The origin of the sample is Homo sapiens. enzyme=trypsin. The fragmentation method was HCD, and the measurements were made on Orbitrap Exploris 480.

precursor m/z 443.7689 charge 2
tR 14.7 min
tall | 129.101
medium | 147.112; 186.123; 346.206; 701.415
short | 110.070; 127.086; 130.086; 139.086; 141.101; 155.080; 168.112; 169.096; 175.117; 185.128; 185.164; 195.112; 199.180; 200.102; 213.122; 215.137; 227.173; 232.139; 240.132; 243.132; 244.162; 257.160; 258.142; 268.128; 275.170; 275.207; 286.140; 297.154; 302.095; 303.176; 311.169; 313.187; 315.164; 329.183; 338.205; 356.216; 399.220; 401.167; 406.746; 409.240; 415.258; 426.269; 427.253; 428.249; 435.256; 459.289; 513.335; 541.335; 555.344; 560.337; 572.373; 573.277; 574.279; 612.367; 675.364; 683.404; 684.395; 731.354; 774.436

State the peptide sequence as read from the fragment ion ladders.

Taking the precursor at m/z 443.7689 with its charge of 2+, we get a neutral mass of 885.523 Da.

y series from the C-terminal end, starting value H2O + H+ (19.018):
y1 147.112: +128.094 = K
y2 275.170: +128.058 = Q
y3 346.206: +71.036 = A
y4 459.289: +113.083 = L/I
y5 572.373: +113.084 = L/I
y6 701.415: +129.042 = E
Step from the last y ion to MH+: 185.12 = a gap consistent with G + K

b ions, from the N-terminus, starting at a proton (1.007):
b2 186.123: +185.116 = a gap consistent with G + K
b3 315.164: +129.041 = E
b4 428.249: +113.085 = L/I
b5 541.335: +113.086 = L/I
b6 612.367: +71.032 = A
Taking water and the last b ion from MH+ leaves 256.15 = a gap consistent with K + Q

From these steps alone: [185.116]ELLAQK. L stands for leucine or isoleucine, which have the same mass.

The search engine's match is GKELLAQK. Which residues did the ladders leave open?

185.116 = GK (calculated 185.116)
The whole peptide comes to 885.528 Da, against 885.523 measured.

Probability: 0.99
Fragment matches: y1-H2O 129.101, y1-NH3 130.086, y1 147.112, b2-H2O 168.112, b2-NH3 169.096, internal LA 185.128, b2 186.123, internal LL-CO 199.180, internal AQ 200.102, internal EL-CO 215.137, internal LL 227.173, internal EL 243.132, y2-H2O 257.160, y2-NH3 258.142, y2 275.170, b3-H2O 297.154, internal LAQ 313.187, b3 315.164, y3-NH3 329.183, internal ELL-H2O 338.205, y3 346.206, internal ELL 356.216, y7-NH3^2 406.746, y7^2 415.258, internal LLAQ 426.269, internal ELLA 427.253, b4 428.249, prec-NH3^2 435.256, y4 459.289, a5 513.335, b5 541.335, y5-NH3 555.344, y5 572.373, b6 612.367, y6-H2O 683.404, y6-NH3 684.395, y6 701.415